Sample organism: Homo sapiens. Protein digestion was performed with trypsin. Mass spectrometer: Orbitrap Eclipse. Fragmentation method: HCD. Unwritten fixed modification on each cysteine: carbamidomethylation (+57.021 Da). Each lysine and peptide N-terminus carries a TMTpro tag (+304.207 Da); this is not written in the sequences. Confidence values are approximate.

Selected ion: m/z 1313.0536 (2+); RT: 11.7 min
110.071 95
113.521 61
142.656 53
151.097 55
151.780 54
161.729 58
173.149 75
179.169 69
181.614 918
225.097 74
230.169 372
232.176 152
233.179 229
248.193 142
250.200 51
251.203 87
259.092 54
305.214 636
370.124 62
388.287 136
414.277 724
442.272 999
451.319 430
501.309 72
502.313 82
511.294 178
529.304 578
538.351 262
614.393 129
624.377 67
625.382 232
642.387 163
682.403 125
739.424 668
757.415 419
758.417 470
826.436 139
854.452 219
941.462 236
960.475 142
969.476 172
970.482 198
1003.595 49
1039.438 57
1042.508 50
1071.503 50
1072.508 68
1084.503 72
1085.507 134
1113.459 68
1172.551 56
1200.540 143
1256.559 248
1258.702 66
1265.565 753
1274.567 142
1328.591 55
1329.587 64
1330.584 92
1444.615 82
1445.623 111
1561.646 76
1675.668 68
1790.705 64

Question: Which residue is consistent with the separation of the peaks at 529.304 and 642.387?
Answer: The gap amounts to 113.083; the matching residue is leucine or isoleucine (L/I) at residue mass 113.084.

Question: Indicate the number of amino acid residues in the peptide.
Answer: Its length is 18 residues.

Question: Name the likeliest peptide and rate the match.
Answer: HSLDS(ph)DEEEDDDDGGSSK (prob. 99%)

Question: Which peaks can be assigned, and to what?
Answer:
m/z 451.319: y1 +K
m/z 538.351: y2 +S
m/z 625.382: y3 +S
m/z 682.403: y4 +G
m/z 739.424: y5 +G
m/z 854.452: y6 +D
m/z 969.476: y7 +D
m/z 1084.503: y8 +D
m/z 442.272: b1 +H
m/z 529.304: b2 +S
m/z 642.387: b3 +L
m/z 757.415: b4 +D
m/z 1039.438: b6 +S(ph)D
m/z 511.294: b2-H2O
m/z 624.377: b3-H2O
m/z 826.436: b5-H3PO4
m/z 941.462: b6-H3PO4
m/z 414.277: a1
m/z 501.309: a2
m/z 614.393: a3
m/z 259.092: internal EE
m/z 110.071: H immonium
m/z 305.214: intact tag
m/z 970.482: y7 M+1

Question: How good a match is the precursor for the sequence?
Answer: The calculated m/z is 1313.0521, so the error is +1.2 ppm.

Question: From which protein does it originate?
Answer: CD2 antigen cytoplasmic tail-binding protein 2 (CD2BP2, O95400), residues 45 to 62.